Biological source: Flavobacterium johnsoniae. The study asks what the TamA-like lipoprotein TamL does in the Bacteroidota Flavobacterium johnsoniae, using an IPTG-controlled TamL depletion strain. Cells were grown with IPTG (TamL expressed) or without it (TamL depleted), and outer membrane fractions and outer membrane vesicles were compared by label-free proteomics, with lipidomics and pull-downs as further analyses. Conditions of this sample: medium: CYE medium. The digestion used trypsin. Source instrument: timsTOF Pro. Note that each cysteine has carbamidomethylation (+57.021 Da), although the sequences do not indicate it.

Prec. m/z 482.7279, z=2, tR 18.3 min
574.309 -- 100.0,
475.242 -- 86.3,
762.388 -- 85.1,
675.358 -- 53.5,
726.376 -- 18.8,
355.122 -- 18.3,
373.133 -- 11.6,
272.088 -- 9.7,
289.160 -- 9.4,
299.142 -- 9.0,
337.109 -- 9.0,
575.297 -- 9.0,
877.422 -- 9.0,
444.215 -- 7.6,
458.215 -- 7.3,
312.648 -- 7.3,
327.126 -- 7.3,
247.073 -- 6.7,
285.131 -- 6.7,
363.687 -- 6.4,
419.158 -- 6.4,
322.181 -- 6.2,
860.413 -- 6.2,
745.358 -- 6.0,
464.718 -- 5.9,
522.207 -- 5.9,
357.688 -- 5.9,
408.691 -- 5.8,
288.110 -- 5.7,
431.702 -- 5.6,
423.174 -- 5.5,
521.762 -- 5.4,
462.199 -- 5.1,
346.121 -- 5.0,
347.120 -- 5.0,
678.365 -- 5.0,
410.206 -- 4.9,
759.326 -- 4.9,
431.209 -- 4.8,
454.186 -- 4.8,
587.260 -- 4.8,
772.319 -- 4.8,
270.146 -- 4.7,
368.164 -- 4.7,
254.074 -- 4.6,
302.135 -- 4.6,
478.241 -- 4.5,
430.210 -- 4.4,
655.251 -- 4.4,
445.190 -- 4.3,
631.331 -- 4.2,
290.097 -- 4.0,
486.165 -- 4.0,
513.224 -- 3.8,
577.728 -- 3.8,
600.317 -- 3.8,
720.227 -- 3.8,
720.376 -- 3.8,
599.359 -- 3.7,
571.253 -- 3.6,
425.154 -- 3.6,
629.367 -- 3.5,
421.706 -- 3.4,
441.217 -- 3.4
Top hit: SDSTVWNR
Assignment confidence: very high, 99%
Other contenders: nothing close
Modifications: none; Formula: C40H61N13O15; Theoretical neutral mass: 963.4410 Da; Precursor mass error: +0.2 ppm; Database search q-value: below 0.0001; Stretches of unproven order: N7-R8
Fragment ions: 574.309 = y4, 475.242 = y3, 762.388 = y6, 675.358 = y5, 373.133 = b4-H2O, 272.088 = b3-H2O, 289.160 = y2, 877.422 = y7, 458.215 = y3-NH3, 745.358 = y6-NH3, 772.319 = b7-H2O, 430.210 = y7-H2O++, 290.097 = b3